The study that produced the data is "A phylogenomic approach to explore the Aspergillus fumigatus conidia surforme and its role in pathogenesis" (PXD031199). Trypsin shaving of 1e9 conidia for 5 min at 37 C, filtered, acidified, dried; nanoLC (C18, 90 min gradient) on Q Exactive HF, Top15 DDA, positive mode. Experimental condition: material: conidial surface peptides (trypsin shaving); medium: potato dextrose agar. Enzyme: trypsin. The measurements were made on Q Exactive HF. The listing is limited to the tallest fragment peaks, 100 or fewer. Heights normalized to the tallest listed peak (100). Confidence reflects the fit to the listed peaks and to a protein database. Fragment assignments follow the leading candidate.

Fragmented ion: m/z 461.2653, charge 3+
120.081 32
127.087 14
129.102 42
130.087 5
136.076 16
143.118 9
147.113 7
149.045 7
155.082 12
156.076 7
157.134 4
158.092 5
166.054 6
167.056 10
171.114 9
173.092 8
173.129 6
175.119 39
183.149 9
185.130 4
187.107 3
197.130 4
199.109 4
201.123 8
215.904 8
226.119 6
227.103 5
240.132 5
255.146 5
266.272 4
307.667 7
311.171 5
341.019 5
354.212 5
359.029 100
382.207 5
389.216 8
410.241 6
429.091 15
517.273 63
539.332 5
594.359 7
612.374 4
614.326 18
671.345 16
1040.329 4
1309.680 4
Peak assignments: 517.273 is y5, 175.119 is y1, 614.326 is y6, 671.345 is y7, 389.216 is y3, 173.092 is a2, 594.359 is b6-H2O, 307.667 is y6^2+, 410.241 is b4-H2O, 226.119 is int(PGA), 158.092 is y1-NH3, 311.171 is b3-H2O, 612.374 is b6
ID: EAKVLAVGPGAVDR, 90%
PTMs: none
Molecular formula: C60H104N18O19
Observed mass: 1380.774 Da
Order not shown by the fragments: E1-A6, G10-A11, V12-D13